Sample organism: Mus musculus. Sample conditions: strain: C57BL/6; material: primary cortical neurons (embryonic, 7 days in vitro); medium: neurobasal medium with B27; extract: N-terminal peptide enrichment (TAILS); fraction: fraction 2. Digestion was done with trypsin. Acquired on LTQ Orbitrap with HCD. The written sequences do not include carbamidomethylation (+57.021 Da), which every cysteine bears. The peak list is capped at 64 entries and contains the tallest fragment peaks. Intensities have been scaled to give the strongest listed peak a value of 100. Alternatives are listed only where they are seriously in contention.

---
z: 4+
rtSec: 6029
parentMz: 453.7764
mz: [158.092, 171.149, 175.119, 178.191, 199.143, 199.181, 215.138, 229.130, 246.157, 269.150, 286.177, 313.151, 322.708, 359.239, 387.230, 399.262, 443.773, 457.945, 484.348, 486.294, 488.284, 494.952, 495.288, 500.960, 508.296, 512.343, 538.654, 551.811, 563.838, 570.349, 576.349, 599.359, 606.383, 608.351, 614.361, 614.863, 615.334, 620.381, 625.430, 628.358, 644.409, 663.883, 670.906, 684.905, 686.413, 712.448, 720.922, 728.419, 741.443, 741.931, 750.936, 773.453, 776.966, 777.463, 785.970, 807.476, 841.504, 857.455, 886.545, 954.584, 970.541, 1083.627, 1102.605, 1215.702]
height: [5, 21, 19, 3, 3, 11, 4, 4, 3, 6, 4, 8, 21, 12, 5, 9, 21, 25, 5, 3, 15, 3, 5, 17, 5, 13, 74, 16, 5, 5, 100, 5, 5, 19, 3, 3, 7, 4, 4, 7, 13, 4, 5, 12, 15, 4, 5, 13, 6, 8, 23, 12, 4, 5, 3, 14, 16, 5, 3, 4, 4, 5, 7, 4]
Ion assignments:
175.119: y1 +R
246.157: y2 +A
359.239: y3 +I
488.284: y4 +E
644.409: y5 +K[+28.0313]
322.708: y5^2
773.453: y6 +E
387.230: y6^2
886.545: y7 +I
443.773: y7^2
508.296: y8^2 +E
1102.605: y9 +S
551.811: y9^2
1215.702: y10 +I
608.351: y10^2
686.413: y11^2 +K[+28.0313]
457.945: y11^3
750.936: y12^2 +E
500.960: y12^3
807.476: y13^2 +L
538.654: y13^3
576.349: y14^3 +I
199.143: b2 +[+28.0313]-GI
399.262: b7^2
158.092: y1-NH3
229.130: y2-NH3
741.931: y12-H2O^2
171.149: a2
286.177: internal-EK[+28.0313]
486.294: internal-EK[+28.0313]IS
512.343: internal-ILEK[+28.0313]
Peptide: [+28.0313]-GILEK[+28.0313]ISEIEK[+28.0313]EIAR
Posterior probability: 90%
Elemental formula: C82H146N20O25
Calculated monoisotopic mass: 1811.0768 Da
Explained intensity: 73%
Backbone bonds with an ion: 14 of 14
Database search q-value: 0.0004
Protein: Developmentally-regulated GTP-binding protein 2 (Drg2, Q9QXB9)
Position in protein: 2-16
Protein's organism: Mus musculus